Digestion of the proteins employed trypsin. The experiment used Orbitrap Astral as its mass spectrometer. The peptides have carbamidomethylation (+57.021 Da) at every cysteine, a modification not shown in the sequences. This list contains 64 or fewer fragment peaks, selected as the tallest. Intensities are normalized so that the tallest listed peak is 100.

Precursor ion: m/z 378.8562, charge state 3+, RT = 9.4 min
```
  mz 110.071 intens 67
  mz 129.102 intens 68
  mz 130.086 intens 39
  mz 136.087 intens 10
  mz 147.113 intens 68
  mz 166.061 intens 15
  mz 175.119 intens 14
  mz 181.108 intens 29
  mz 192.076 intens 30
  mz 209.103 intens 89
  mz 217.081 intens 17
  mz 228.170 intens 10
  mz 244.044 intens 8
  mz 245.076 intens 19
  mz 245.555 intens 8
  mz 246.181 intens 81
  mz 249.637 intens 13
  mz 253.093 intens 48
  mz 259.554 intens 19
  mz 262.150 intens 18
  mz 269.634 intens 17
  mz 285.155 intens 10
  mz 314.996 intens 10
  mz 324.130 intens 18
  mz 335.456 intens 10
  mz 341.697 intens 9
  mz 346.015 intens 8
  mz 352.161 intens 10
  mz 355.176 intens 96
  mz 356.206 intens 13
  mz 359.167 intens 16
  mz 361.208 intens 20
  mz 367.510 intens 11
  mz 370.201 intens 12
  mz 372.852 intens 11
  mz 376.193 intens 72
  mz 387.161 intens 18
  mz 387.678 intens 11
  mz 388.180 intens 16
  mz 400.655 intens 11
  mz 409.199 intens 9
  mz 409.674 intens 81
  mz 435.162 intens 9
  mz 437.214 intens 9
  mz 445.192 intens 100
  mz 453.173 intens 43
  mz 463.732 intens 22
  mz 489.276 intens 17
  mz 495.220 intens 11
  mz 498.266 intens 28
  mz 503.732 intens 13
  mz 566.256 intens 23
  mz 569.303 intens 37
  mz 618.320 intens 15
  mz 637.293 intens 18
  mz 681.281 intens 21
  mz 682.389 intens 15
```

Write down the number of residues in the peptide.
10 residues long.

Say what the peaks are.
110.071 [immonium H] | 129.102 [y1-H2O] | 130.086 [y1-NH3] | 147.113 [y1] | 181.108 [y3^2+] | 209.103 [b2] | 217.081 [int. DE-CO] | 228.170 [y2-H2O] | 245.076 [int. DE] | 246.181 [y2] | 249.637 [y4^2+] | 253.093 [int. HD] | 285.155 [y5^2+] | 324.130 [b3] | 341.697 [y6^2+] | 352.161 [int. HDV] | 355.176 [y9^3+] | 361.208 [y3] | 372.852 [prec-H2O^3+] | 387.678 [b7^2+] | 435.162 [b4-H2O] | 437.214 [int. IAHD] | 445.192 [b8^2+] | 453.173 [b4] | 463.732 [y8^2+] | 495.220 [int. HDEI] | 498.266 [y4] | 566.256 [b5] | 569.303 [y5] | 637.293 [b6] | 682.389 [y6]

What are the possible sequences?
  AHDEIAHDVK: confident, 99%